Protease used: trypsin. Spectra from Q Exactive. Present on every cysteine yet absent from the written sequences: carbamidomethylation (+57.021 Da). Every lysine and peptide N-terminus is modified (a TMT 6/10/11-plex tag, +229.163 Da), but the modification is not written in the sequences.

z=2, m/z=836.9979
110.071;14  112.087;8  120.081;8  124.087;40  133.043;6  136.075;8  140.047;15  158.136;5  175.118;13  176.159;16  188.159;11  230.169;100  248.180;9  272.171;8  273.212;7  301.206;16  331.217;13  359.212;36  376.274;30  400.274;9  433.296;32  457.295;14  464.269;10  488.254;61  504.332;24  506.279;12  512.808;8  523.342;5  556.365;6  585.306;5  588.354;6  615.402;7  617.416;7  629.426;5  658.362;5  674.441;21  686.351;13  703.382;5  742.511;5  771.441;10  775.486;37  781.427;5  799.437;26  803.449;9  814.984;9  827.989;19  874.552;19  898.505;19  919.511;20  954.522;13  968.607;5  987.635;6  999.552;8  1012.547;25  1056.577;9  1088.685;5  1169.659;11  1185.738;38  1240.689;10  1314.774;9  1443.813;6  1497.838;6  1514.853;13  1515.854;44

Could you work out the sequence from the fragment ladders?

With a charge of 2+, the precursor at m/z 836.9979 amounts to 1671.981 Da as a neutral molecule.

y series read C-terminus first; origin at water plus a proton (19.018):
y1 376.274: +357.256 = K(+229.16)
y2 433.296: +57.022 = G
y3 504.332: +71.036 = A
y4 617.416: +113.084 = L/I
y5 674.441: +57.025 = G
y6 775.486: +101.045 = T
y7 874.552: +99.066 = V
y8 987.635: +113.083 = L/I
y9 1088.685: +101.050 = T
y10 1185.738: +97.053 = P
y11 1314.774: +129.036 = E
Step from the final y ion to the whole peptide (MH+): 358.21 = E with the terminal +229.16

The b ions, taken from the N-terminus, build up from a proton (1.007):
b1 359.212: +358.205 = E with the terminal +229.16
b2 488.254: +129.042 = E
b3 585.306: +97.052 = P
b4 686.351: +101.045 = T
b5 799.437: +113.086 = L/I
b6 898.505: +99.068 = V
b7 999.552: +101.047 = T
b8 1056.577: +57.025 = G
b9 1169.659: +113.082 = L/I
b10 1240.689: +71.030 = A
Delta mass, final b ion to full peptide (MH+ minus water): 414.29 = maybe G + K(+229.16); order not shown

The spectrum is assigned to EEPTLVTGLAGK, calculated mass 1671.981 Da. Note that the steps do not separate L from I.

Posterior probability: 99%
Peak annotations: 230.169 -> tag ion | 488.254 -> b2 | 1185.738 -> y10 | 775.486 -> y6 | 359.212 -> b1 | 433.296 -> y2 | 376.274 -> y1 | 799.437 -> b5 | 504.332 -> y3 | 674.441 -> y5 | 827.989 -> p-H2O²⁺ | 898.505 -> b6 | 874.552 -> y7 | 686.351 -> b4 | 331.217 -> a1 | 1169.659 -> b9 | 771.441 -> a5 | 1240.689 -> b10 | 1056.577 -> b8 | 1314.774 -> y11 | 999.552 -> b7 | 617.416 -> y4 | 987.635 -> y8 | 1088.685 -> y9 | 658.362 -> a4 | 781.427 -> b5-H2O | 585.306 -> b3